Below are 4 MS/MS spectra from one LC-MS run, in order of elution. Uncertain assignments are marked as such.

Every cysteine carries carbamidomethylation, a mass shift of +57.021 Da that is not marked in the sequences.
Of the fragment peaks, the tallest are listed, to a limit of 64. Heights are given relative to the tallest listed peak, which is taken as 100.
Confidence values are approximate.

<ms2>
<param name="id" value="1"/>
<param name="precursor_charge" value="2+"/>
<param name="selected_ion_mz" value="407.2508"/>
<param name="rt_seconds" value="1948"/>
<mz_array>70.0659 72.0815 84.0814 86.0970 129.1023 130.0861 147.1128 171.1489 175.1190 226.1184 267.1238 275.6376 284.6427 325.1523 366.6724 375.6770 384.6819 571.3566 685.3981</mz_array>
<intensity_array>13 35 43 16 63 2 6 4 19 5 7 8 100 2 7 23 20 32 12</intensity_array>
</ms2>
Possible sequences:
1. KNPSVIR - good
Formula: C35H64N12O10 | Intensity explained: 42% | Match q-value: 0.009
Fragment assignments: 70.0659 imm. P, 72.0815 imm. V, 84.0814 imm. K-NH3, 86.0970 imm. L/I, 175.1190 y1, 226.1184 b2-NH3, 571.3566 y5, 685.3981 y6

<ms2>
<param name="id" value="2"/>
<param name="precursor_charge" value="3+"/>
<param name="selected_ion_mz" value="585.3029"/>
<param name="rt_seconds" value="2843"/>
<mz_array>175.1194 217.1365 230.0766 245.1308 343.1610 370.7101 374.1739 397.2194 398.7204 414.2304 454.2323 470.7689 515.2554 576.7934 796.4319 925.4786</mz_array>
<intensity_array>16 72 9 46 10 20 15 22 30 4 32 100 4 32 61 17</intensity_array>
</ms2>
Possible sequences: no peptide assigned

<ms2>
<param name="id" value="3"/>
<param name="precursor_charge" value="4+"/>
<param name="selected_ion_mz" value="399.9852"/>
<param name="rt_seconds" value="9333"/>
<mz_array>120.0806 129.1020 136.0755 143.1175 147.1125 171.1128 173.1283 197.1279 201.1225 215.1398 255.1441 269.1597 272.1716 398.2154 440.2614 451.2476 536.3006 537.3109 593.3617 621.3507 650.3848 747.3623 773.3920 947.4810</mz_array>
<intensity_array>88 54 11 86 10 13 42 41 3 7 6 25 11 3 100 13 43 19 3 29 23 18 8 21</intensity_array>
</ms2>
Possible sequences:
1. ELIGLGIKEFVNHK - good
Formula: C74H121N19O20 | Intensity explained: 37% | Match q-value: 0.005
Fragment assignments: 120.0806 imm. F, 129.1020 y1-H2O, 147.1125 y1, 215.1398 a2, 398.2154 y3, 451.2476 y7^2+, 536.3006 y9^2+, 621.3507 y11^2+, 773.3920 y6

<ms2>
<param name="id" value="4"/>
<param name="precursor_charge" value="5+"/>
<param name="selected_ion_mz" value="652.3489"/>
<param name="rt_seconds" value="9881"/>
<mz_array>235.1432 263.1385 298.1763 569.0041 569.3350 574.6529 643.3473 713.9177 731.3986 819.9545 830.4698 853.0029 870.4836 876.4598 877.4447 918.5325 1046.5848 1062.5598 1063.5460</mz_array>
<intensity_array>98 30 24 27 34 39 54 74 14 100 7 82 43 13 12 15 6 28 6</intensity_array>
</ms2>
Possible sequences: no reliable match

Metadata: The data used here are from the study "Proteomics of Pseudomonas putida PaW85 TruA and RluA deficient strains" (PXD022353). The sample analysed here came from Pseudomonas putida KT2440. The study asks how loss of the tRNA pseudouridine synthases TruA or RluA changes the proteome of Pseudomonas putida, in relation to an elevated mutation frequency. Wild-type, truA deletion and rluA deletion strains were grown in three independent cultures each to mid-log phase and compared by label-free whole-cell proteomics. The sample: strain: PaW85 (KT2440 isogenic); material: whole cells; genotype: truA deletion; medium: M9 glucose + casamino acids; time: mid-log phase. Proteolysis: trypsin. The mass spectrometer was LTQ Orbitrap XL.